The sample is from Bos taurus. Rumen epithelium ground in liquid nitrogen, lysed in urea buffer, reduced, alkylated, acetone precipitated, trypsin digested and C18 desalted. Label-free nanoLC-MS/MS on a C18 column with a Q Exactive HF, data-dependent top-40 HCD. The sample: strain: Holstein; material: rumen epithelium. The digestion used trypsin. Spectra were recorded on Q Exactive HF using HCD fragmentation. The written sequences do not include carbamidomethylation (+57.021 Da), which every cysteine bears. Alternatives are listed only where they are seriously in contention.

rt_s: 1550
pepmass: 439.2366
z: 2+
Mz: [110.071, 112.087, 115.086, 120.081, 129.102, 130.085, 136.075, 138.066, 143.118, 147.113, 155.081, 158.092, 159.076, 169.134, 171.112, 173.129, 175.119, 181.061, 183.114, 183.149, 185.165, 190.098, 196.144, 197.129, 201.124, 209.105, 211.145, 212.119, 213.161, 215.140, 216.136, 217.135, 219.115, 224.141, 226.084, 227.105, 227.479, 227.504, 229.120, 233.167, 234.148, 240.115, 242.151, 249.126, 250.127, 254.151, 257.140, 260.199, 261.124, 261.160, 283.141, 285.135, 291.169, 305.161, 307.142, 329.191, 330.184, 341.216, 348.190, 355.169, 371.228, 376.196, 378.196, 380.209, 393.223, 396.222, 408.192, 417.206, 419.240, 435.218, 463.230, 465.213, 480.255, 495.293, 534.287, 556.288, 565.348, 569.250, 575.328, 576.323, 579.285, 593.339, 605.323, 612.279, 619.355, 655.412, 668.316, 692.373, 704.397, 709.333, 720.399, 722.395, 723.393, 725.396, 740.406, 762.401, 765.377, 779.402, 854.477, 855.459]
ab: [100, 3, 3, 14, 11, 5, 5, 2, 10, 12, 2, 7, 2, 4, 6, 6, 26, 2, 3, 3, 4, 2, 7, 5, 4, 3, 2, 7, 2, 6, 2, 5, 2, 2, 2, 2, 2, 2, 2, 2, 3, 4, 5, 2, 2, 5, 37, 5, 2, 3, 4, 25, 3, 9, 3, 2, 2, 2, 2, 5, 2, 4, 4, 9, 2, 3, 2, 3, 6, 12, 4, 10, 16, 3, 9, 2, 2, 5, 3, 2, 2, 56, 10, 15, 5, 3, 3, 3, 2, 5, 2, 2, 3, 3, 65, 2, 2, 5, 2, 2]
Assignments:
* 110.071 = imm. H
* 740.406 = y(6)
* 593.339 = y(5)
* 257.140 = a(2)
* 175.119 = y(1)
* 285.135 = b(2)
* 480.255 = y(4)
* 120.081 = imm. F
* 380.209 = b(3)-18
* 305.161 = y(2)-17
* 158.092 = y(1)-17
* 173.129 = internal LS-28
* 201.124 = internal LS
* 463.230 = y(4)-17
* 376.196 = y(3)-17
* 183.114 = internal LS-18
* 575.328 = y(5)-18
* 261.160 = internal FL
* 112.087 = imm. R-17
* 159.076 = internal SA
* 722.395 = y(6)-18
* 556.288 = b(5)
* 233.167 = internal FL-28
* 348.190 = internal FLS
* 393.223 = y(3)
* 219.115 = internal AF
Sequence: HFLSAFR, probability 0.99
PTMs: none; Elemental formula: C42H60N12O9; Calculated mass: 876.4606 Da; Error: -2.2 ppm; Matched intensity: 57%; Backbone bonds with an ion: 6 of 6; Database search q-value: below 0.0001; Protein: Family with sequence similarity 83 member H (FAM83H, A0A3Q1M4P9); Location: 540-546
Probable co-eluting peptide: GLPFGCTK (2+, m/z 440.22): y(1) 147.113, b(2) 171.112, y(3) 408.192, y(4) 465.213, y(5) 612.279, y(6) 709.333